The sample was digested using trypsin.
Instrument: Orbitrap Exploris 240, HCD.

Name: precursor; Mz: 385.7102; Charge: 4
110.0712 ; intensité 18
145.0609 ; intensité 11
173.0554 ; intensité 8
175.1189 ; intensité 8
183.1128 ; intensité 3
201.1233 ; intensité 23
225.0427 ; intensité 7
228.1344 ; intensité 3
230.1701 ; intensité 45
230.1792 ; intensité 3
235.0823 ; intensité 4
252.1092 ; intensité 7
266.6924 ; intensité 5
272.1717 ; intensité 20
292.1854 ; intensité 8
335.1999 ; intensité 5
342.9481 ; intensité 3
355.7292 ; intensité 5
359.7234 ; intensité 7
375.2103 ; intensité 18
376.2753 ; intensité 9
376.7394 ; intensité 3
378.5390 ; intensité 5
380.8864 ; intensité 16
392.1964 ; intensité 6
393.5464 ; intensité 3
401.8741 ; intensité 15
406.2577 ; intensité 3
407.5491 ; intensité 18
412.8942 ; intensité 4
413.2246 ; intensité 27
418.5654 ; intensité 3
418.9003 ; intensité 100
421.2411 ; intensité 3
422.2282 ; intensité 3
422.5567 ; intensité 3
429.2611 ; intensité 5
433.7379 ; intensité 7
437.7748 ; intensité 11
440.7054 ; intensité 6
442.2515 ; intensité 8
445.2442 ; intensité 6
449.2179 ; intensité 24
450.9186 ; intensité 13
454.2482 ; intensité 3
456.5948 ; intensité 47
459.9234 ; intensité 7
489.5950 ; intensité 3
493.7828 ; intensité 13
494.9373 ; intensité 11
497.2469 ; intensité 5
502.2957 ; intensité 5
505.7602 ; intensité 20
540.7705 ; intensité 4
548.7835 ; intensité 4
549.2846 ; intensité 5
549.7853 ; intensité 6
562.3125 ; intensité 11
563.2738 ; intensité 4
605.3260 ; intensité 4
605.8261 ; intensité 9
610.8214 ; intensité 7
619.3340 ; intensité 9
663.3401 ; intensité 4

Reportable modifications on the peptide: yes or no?
Yes, the peptide bears a TMT 6/10/11-plex tag on K11.

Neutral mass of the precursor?
1538.812 Da, where the mass equals 4 times (m/z − 1.00728).

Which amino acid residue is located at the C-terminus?
K (lysine).

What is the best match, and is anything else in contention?
GDINHERGERK[TMT6plex]
Confidence: 0.99

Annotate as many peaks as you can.
418.9003,y8+++
456.5948,y9+++
230.1701,intact tag
110.0712,H immonium
380.8864,y7+++
493.7828,y6-NH3++
562.3125,y7-NH3++
437.7748,y5++
145.0609,a2
494.9373,y10+++
619.3340,y8-NH3++
376.2753,y1
292.1854,y5+++
173.0554,b2
359.7234,y4++
252.1092,internal-NH
502.2957,y6++
429.2611,y5-NH3++
335.1999,y6+++
266.6924,y2++
228.1344,internal-IN

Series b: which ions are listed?
b2.